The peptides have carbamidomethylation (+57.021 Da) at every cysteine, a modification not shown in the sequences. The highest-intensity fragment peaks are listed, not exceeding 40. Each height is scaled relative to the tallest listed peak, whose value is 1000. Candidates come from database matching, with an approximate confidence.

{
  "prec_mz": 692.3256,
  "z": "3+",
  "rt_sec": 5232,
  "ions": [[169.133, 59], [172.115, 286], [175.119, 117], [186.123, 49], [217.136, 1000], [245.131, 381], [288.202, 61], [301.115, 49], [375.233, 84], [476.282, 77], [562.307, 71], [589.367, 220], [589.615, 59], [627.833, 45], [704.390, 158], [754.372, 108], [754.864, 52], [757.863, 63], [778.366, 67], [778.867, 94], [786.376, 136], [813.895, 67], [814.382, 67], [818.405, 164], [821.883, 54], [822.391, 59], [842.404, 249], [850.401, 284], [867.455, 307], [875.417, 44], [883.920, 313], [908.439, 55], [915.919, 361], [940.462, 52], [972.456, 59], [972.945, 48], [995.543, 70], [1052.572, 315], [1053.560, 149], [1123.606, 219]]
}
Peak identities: 175.119: y(1), 288.202: y(2), 375.233: y(3), 476.282: y(4), 589.367: y(5), 704.390: y(6), 867.455: y(7), 995.543: y(8), 1052.572: y(9), 1123.606: y(10), 562.307: y(10)(2+), 757.863: y(13)(2+), 786.376: y(14)(2+), 821.883: y(15)(2+), 850.401: y(16)(2+), 915.919: y(17)(2+), 972.456: y(18)(2+), 245.131: b(2), 754.372: y(14)-64(2+), 818.405: y(16)-64(2+), 883.920: y(17)-64(2+), 940.462: y(18)-64(2+), 217.136: a(2), 186.123: internal GK, 301.115: internal GAGD, 822.391: y(15)(2+) isotope
Peptide: MLMGAGDEM[Oxidation]AGKYDLTSLR
Confidence: moderate
Also possible: MLM[Oxidation]GAGDEMAGKYDLTSLR (very weak)
Positional isomers that this scan does not fully resolve.
Protein: acetate--CoA ligase (BATR1942_12650, A0ABM5M020)
Measured neutral mass: 2073.955 Da

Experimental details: The sample derives from Bacillus atrophaeus ATCC 9372. The sample: strain: ATCC 9372; material: spores; extract: SDS-PAGE single band, trypsin digest. Protease: trypsin. Instrument: Q Exactive HF.